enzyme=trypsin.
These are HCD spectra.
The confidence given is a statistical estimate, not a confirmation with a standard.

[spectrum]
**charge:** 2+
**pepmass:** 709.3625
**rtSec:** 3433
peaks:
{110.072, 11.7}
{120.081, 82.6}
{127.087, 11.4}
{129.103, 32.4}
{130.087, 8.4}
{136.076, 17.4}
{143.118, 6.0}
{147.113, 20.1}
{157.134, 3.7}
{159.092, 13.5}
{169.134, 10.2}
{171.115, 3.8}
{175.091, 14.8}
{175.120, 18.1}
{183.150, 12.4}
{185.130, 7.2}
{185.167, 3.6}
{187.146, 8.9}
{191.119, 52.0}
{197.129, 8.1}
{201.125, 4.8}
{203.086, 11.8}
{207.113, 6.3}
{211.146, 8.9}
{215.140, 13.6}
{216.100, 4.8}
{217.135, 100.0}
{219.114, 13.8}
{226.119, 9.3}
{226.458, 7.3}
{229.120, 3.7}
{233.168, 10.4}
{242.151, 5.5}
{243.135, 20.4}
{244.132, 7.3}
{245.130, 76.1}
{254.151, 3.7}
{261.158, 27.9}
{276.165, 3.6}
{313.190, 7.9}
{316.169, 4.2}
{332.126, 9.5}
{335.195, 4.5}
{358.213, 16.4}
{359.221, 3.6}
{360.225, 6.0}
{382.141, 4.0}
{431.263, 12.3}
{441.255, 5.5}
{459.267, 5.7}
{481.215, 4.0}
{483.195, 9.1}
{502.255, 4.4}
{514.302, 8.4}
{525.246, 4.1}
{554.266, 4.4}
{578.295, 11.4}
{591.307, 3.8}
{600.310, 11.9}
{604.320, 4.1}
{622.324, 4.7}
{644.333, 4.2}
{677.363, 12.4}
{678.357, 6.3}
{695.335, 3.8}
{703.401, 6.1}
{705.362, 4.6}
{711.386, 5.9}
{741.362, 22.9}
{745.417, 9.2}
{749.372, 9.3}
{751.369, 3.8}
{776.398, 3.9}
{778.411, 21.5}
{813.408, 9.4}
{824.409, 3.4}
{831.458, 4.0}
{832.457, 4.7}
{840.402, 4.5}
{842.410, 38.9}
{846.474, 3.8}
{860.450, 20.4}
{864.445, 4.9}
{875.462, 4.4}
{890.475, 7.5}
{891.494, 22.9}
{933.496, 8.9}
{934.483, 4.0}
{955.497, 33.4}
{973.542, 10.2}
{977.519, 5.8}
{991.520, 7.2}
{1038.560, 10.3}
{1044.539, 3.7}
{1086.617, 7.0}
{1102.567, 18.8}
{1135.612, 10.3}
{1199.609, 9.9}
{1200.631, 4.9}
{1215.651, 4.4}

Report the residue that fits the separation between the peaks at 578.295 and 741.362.
Subtraction gives 163.067, which matches the residue mass of tyrosine (Y) (163.063).

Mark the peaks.
147.113 y_1
261.158 y_2
360.225 y_3
431.263 y_4
578.295 y_5
741.362 y_6
842.410 y_7
955.497 y_8
1102.567 y_9
1199.609 y_10
600.310 y_10^2
219.114 b_2
316.169 b_3
677.363 b_6
129.103 y_1-H2O
130.087 y_1-NH3
244.132 y_2-NH3
514.302 y_5-CH4SO
778.411 y_7-CH4SO
824.409 y_7-H2O
891.494 y_8-CH4SO
1038.560 y_9-CH4SO
1135.612 y_10-CH4SO
591.307 y_10-H2O^2
191.119 a_2
358.213 internal PFL
382.141 internal YM(ox)A
481.215 internal YM(ox)AV
483.195 internal TYM(ox)A
622.324 internal PFLTY
120.081 imm F
136.076 imm Y

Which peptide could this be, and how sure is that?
{"AFPFLTYM(ox)AVNK": 0.99}

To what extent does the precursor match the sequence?
We calculate m/z 709.3629, so the error is -0.5 ppm.

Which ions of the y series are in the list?
y1, y2, y3, y4, y5, y6, y7, y8, y9 and y10.